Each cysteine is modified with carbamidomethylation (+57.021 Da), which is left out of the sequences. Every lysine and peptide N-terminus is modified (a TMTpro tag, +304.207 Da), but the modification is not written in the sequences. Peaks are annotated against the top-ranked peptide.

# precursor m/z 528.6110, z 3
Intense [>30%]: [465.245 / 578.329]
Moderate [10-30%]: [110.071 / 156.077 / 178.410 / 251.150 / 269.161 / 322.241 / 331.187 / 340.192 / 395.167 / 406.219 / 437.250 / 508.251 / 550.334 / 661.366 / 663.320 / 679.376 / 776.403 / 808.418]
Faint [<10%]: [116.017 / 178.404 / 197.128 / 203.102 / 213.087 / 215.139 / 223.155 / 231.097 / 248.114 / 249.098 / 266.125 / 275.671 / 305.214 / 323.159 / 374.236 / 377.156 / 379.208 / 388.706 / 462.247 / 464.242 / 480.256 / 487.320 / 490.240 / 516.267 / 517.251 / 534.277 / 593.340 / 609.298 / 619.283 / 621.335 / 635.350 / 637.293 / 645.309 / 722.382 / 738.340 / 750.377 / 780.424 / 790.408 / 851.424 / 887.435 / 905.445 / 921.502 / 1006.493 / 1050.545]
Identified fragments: 110.071 is immonium H; 156.077 is y1; 197.128 is int(IT-18); 203.102 is int(TE-28); 213.087 is int(TE-18); 215.139 is int(IT); 231.097 is int(TE); 251.150 is y2-18; 266.125 is int(QH); 269.161 is y2; 305.214 is intact tag; 323.159 is y5-18^2; 377.156 is int(EQH-18); 379.208 is int(QHL); 388.706 is y6^2; 395.167 is int(EQH); 406.219 is y3; 437.250 is a1; 465.245 is b1; 508.251 is int(LEQH); 516.267 is y4-18; 517.251 is y4-17; 534.277 is y4; 550.334 is a2; 578.329 is b2; 645.309 is y5-18; 661.366 is b3-18; 663.320 is y5; 679.376 is b3; 776.403 is y6; 780.424 is a4; 790.408 is b4-18; 808.418 is b4; 887.435 is y7-18; 905.445 is y7; 921.502 is b5; 1006.493 is y8; 1050.545 is b6
Match: CITELEQHLH (0.99)
Modified residues: only the fixed ones
Chemical formula: C62[13C]7H111N17[15N]2O21S
Precursor mass error: +0.9 ppm
Matched intensity: 74%
Cleavages seen: 9 of 9
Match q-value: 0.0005
Protein match: CCR4-NOT transcription complex subunit 1 (CNOT1, A5YKK6)
Location: 1615-1624
Peptide ends: one end was not made by the enzyme
Order not shown by the fragments: none

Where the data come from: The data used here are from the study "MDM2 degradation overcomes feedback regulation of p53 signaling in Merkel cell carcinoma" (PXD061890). Organism: Homo sapiens. Peptides were produced with trypsin as the protease. Measured on Orbitrap Fusion Lumos (HCD).